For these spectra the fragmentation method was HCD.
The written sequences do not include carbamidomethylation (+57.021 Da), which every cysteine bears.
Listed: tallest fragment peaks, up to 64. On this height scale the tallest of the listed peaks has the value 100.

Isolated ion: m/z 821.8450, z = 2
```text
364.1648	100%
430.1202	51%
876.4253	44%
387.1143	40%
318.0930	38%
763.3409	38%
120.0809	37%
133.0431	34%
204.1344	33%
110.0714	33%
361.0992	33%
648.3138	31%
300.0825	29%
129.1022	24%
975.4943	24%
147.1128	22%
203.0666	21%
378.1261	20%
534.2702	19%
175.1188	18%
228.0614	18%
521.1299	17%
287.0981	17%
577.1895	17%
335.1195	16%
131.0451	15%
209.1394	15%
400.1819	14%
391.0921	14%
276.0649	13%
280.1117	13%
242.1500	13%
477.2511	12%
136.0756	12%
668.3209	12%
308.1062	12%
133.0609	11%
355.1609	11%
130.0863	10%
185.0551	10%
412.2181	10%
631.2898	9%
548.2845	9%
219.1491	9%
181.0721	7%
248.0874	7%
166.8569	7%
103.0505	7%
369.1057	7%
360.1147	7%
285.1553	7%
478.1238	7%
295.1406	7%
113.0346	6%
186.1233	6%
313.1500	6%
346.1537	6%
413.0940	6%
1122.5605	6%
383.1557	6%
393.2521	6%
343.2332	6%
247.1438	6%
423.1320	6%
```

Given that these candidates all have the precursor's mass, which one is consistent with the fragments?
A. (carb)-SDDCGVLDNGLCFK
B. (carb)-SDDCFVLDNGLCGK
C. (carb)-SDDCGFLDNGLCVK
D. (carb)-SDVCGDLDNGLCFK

Answer: B

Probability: 99%
What each peak is:
ion	m/z
a1	103.0505
imm F	120.0809
y1-18	129.1022
y1-17	130.0863
b1	131.0451
imm C(cam)	133.0431
y1	147.1128
y2-18	186.1233
y2	204.1344
int. FV-28	219.1491
b2-18	228.0614
int. FV	247.1438
int. DC	276.0649
int. CF-28	280.1117
int. NGL	285.1553
int. DNG	287.0981
int. CF	308.1062
y3-18	346.1537
b3	361.0992
y3	364.1648
int. DDC	391.0921
int. LDNG	400.1819
int. DCF	423.1320
y4	477.2511
b4	521.1299
y5	534.2702
y6-17	631.2898
y6	648.3138
y7	763.3409
y8	876.4253
y9	975.4943
y10	1122.5605